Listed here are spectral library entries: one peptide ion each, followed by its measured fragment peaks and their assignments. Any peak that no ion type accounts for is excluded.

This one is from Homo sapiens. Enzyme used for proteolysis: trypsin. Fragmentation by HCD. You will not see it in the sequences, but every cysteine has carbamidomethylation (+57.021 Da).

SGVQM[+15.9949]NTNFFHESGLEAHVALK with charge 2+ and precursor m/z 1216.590
110.0716, 21 [imm. H]
129.1024, 13 [y1-H2O]
130.0865, 6 [y1-NH3]
147.1129, 10 [y1]
308.1712, 4 [AHV internal]
331.2340, 19 [y3]
372.1878, 5 [b4]
430.3026, 15 [y4]
519.2236, 4 [b5]
567.3615, 13 [y5]
638.3984, 13 [y6]
734.3170, 5 [b7]
767.4408, 7 [y7]
937.5488, 5 [y9]
957.4816, 5 [y17²⁺]
995.4279, 5 [b9]
998.9944, 6 [y18-CH4SO²⁺]
1001.9391, 24 [b18²⁺]
1024.5784, 14 [y10]
1030.9962, 8 [y18²⁺]
1042.9583, 4 [b19-NH3²⁺]
1051.4708, 18 [b19²⁺]
1078.4867, 8 [b20-NH3²⁺]
1086.5192, 6 [y19-NH3²⁺]
1086.9939, 33 [b20²⁺]
1143.5333, 16 [b21²⁺]
1144.5586, 5 [y20²⁺]
1153.6235, 11 [y11]
1184.5881, 100 [precursor-CH4SO²⁺]
1207.5814, 20 [precursor-H2O²⁺]
1208.0782, 33 [precursor-NH3²⁺]
1279.5509, 7 [b11]
1290.6816, 21 [y12]
1344.5902, 4 [b12-CH4SO]
1408.5984, 6 [b12]
1437.7505, 12 [y13]
1584.8237, 7 [y14]
1698.8579, 7 [y15]
1794.7770, 5 [b16]
1799.9086, 5 [y16]
1865.8164, 5 [b17]
1913.9530, 5 [y17]
2002.8853, 4 [b18]
Confidence in the match: 0.99

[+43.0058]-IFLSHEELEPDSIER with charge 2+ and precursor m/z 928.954
129.1017, 25 [a1]
157.0972, 43 [b1]
175.1187, 43 [y1]
197.1026, 5 [SH-CO internal]
225.0979, 23 [SH internal]
233.1645, 17 [FL-CO internal]
239.1150, 4 [HE-CO internal]
261.1591, 25 [FL internal]
267.1085, 16 [HE internal]
287.1366, 5 [y2-NH3]
304.1646, 100 [b2]
336.1306, 4 [SHE-H2O internal]
354.1416, 16 [SHE internal]
417.2487, 32 [b3]
486.2690, 6 [b4-H2O]
504.2766, 86 [b4]
623.3319, 7 [b5-H2O]
677.3211, 26 [b11²⁺]
716.3550, 82 [y6]
720.8391, 8 [b12²⁺]
770.3912, 7 [b6]
845.3970, 29 [y7]
899.4285, 7 [b7]
958.4810, 36 [y8]
1069.5176, 9 [y9-H2O]
1070.4983, 4 [y9-NH3]
1087.5245, 66 [y9]
1198.5529, 15 [y10-H2O]
1216.5767, 61 [y10]
1353.6345, 43 [b11]
1440.6616, 51 [b12]
1553.7341, 5 [b13]
Confidence in the match: 0.99

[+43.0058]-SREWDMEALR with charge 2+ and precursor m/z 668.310
102.0554, 12 [imm. E]
104.0533, 5 [imm. M]
112.0873, 9 [imm. R-NH3]
131.0451, 4 [b1]
157.1335, 6 [AL-CO internal]
158.0918, 12 [y1-NH3]
159.0916, 15 [imm. W]
175.1189, 60 [y1]
185.1280, 4 [AL internal]
270.1198, 4 [b2-NH3]
271.1760, 9 [y2-NH3]
287.1460, 5 [b2]
288.2026, 5 [y2]
342.2130, 4 [y3-NH3]
359.2390, 23 [y3]
399.1602, 5 [b3-NH3]
594.7745, 4 [y9-NH3²⁺]
602.2702, 4 [b4]
603.2867, 4 [y9²⁺]
619.3229, 45 [y5]
659.7948, 100 [precursor-NH3²⁺]
700.2686, 20 [b5-NH3]
717.2910, 15 [b5]
734.3503, 19 [y6]
920.4302, 14 [y7]
960.3458, 8 [b7-NH3]
977.3756, 7 [b7]
1031.3860, 7 [b8-NH3]
1048.4109, 7 [b8]
1049.4706, 12 [y8]
Confidence in the match: 0.99

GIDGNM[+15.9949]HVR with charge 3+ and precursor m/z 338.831
110.0719, 3 [imm. H]
143.1182, 100 [a2]
171.1130, 15 [b2]
175.1196, 17 [y1]
274.1878, 10 [y2]
287.0992, 3 [DGN internal]
333.1772, 12 [y6-CH4SO²⁺]
336.6675, 8 [y5²⁺]
356.6636, 2 [y6-NH3²⁺]
365.1773, 31 [y6²⁺]
390.6921, 35 [y7-CH4SO²⁺]
411.2470, 13 [y3]
413.6860, 13 [y7-H2O²⁺]
414.1808, 25 [y7-NH3²⁺]
422.6908, 98 [y7²⁺]
494.2861, 6 [y4-CH4SO]
558.2825, 7 [y4]
Confidence in the match: 0.99